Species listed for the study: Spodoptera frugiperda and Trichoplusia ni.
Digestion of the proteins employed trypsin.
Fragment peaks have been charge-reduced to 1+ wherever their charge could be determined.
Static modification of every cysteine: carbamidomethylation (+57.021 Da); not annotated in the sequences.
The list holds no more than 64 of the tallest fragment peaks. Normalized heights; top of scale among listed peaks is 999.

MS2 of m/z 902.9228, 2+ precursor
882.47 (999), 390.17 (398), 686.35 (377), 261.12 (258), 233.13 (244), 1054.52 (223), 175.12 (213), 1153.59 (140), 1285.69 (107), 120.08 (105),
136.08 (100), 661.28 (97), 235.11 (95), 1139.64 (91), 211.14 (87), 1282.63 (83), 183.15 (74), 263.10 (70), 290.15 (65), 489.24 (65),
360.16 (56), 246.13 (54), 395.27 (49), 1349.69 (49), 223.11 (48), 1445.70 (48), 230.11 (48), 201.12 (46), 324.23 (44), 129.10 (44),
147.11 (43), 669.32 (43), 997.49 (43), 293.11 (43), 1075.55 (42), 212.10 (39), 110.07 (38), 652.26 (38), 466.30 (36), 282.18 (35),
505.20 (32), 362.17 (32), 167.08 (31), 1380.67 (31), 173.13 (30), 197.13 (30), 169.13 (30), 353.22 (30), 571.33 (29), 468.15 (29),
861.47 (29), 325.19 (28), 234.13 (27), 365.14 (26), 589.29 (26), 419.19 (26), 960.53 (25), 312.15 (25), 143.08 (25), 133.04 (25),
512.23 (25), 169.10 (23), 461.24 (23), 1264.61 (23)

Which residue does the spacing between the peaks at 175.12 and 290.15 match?
The step is 115.03; aspartate (D) has residue mass 115.03 and matches it.

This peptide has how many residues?
16 residues long.

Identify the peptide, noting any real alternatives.
DFPYEVGDPVPGLEDR, very strong, 99%

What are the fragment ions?
y8 at 882.47 | int. PYE at 390.17 | y6 at 686.35 | int. PY at 261.12 | int. PY-CO at 233.13 | y10 at 1054.52 | y1 at 175.12 | y11 at 1153.59 | imm(F) at 120.08 | imm(Y) at 136.08 | int. PYEVGD at 661.28 | a2 at 235.11 | y12 at 1282.63 | b2 at 263.10 | y2 at 290.15 | int. PYEV at 489.24 | b3 at 360.16 | y13 at 1445.70 | y6-NH3 at 669.32 | y9 at 997.49 | int. YE at 293.11 | b5 at 652.26 | int. PV at 197.13 | int. PV-CO at 169.13 | y5 at 589.29 | y3 at 419.19 | int. DPV at 312.15 | int. PGLED at 512.23 | y12-H2O at 1264.61